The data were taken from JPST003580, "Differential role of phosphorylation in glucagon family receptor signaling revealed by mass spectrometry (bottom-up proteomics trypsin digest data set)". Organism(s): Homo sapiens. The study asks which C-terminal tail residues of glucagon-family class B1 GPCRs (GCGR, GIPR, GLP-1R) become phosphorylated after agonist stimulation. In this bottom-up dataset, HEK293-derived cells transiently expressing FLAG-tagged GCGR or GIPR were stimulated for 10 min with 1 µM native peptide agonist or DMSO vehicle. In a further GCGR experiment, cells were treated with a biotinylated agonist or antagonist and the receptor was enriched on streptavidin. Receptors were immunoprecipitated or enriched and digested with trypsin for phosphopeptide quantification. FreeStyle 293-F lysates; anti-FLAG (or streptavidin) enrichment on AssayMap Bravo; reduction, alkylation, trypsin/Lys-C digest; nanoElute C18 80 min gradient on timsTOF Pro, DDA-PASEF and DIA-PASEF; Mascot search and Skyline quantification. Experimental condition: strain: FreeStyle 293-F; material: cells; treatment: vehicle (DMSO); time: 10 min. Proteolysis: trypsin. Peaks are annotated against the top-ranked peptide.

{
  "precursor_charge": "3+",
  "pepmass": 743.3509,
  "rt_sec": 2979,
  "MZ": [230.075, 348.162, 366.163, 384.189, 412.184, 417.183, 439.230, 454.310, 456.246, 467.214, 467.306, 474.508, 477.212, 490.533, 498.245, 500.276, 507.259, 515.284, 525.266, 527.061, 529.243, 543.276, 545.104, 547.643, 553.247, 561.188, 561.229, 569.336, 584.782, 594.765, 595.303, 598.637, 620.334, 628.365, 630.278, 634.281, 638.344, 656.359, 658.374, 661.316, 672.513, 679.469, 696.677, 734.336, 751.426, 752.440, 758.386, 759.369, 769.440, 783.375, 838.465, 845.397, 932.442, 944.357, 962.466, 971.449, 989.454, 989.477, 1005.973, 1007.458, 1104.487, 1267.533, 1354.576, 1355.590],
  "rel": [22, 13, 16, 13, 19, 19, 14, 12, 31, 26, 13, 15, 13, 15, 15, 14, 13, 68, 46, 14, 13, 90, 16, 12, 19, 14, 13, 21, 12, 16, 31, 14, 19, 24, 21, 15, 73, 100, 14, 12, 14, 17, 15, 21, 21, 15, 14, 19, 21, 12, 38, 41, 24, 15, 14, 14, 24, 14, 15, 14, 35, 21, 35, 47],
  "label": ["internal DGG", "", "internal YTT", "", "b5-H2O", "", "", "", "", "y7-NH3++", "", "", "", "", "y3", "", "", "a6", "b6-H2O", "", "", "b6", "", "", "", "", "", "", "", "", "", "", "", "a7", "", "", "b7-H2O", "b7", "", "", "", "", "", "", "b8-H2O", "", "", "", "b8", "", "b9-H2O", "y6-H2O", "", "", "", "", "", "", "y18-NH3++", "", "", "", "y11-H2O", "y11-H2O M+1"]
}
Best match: LSDGGLLLSYDGSSYTTYM(+57.02)K (prob. 0.30) or LSDGGLLLSYD(+57.02)GSSYTTYMK (prob. 0.05)
These differ only in where the modification sits.